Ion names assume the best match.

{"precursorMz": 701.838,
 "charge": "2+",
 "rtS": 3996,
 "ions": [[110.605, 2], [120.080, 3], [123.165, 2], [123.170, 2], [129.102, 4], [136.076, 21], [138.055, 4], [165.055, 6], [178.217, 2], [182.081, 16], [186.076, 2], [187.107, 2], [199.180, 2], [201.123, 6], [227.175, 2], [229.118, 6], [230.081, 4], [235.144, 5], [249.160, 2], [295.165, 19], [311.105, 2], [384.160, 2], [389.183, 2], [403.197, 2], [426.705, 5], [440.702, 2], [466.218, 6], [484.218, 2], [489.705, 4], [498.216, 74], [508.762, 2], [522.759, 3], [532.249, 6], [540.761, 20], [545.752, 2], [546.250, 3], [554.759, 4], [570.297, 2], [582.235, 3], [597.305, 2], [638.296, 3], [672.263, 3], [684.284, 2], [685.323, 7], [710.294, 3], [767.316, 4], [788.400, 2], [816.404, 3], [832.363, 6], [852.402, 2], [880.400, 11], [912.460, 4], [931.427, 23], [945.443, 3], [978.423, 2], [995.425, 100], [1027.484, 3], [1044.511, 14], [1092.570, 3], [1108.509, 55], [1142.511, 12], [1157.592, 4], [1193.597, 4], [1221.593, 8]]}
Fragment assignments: 182.081 y1 +Y, 295.165 y2 +L, 1092.570 y9, 311.105 b2 +YM(+15.99), 582.235 b4 +DR, 710.294 b5 +Q, 767.316 b6 +G, 384.160 b6++, 880.400 b7 +I, 440.702 b7++, 995.425 b8 +D, 498.216 b8++, 1108.509 b9 +I, 554.759 b9++, 1221.593 b10 +L, 816.404 b7-CH4SO, 931.427 b8-CH4SO, 489.705 b8-NH3++, 1044.511 b9-CH4SO, 545.752 b9-H2O++, 546.250 b9-NH3++, 1157.592 b10-CH4SO, 852.402 a7, 1193.597 a10, 199.180 int IL-CO, 201.123 int ID-CO, 227.175 int IL, 229.118 int ID, 136.076 immonium Y
Candidates:
1) YM(+15.99)DRQGIDILY, 99%
Modifications: oxidation on M2
Formula: C62H95N15O20S
Theoretical neutral mass: 1401.6599 Da
Intensity explained: 74%
Backbone bonds with an ion: 8 of 10
Observed mass: 1401.661 Da
Residues the ladder does not order: Y1-M2, D3-R4

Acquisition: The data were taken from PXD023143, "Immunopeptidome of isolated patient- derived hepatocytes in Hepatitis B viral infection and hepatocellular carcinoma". The origin of the sample is Homo sapiens. HLA-I immunoprecipitation from isolated hepatocytes; peptides eluted with 0.15% TFA, 10 kDa filtered, C18/HLB desalted; nanoLC (50 cm C18, 2 h gradient) on Orbitrap Fusion Lumos, positive mode, DDA with HCD fragmentation. Digestion protocol: none (no protease). MS instrument: Orbitrap Fusion Lumos | fragmentation: HCD.